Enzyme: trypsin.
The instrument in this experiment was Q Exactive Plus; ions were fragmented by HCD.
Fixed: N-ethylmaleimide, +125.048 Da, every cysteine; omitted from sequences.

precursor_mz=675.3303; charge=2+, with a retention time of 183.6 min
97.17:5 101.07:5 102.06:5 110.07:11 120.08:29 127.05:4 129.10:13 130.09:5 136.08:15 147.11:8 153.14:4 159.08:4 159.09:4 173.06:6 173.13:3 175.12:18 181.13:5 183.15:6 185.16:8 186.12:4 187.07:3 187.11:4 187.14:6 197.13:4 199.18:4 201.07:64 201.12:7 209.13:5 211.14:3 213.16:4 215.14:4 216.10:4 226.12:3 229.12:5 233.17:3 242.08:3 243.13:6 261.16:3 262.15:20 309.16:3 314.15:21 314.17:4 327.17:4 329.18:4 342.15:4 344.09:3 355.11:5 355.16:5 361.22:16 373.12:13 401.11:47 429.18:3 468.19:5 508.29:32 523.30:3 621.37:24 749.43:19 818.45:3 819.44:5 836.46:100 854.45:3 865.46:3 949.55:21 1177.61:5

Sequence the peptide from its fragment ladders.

The precursor at m/z 675.3303 with charge 2+ has a neutral mass of 1348.646 Da.

y ions, from the C-terminus, starting at water plus a proton (19.018):
y1 175.12: +156.10 = R
y2 262.15: +87.03 = S
y3 361.22: +99.07 = V
y4 508.29: +147.07 = F
y5 621.37: +113.08 = L/I
y6 749.43: +128.06 = Q
y7 836.46: +87.03 = S
y8 949.55: +113.09 = L/I
y9 1177.61: +228.06 = C(+125.05)
Remainder from the last y ion to MH+: 172.04 = a gap that fits D + G (order open)

b series (read from the N-terminus; start 1.007, a proton):
b2 173.06: +172.05 = a gap that fits D + G (order open)
b3 401.11: +228.05 = C(+125.05)

Combined: (172.05 Da)CLSQLFVSR. These steps give only the mass of each gap. L stands for leucine or isoleucine, which have the same mass.

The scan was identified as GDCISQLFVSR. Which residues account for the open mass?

Gap 172.05 -> GD (172.048)
Total: 1348.645 Da calculated, 1348.646 Da from the precursor.

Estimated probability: 99%
What each peak is:
mz,ion
101.07,Q immonium
120.08,F immonium
173.06,b_2+
173.13,internal-IS-CO
175.12,y_1+
187.11,internal-VS
201.12,internal-IS
216.10,internal-SQ
233.17,internal-LF-CO
261.16,internal-LF
262.15,y_2+
314.15,internal-CI-CO
329.18,internal-ISQ
342.15,internal-CI
344.09,internal-DC
361.22,y_3+
373.12,a_3+
401.11,b_3+
429.18,internal-CIS
508.29,y_4+
621.37,y_5+
749.43,y_6+
818.45,y_7-H2O+
819.44,y_7-NH3+
836.46,y_7+
949.55,y_8+
1177.61,y_9+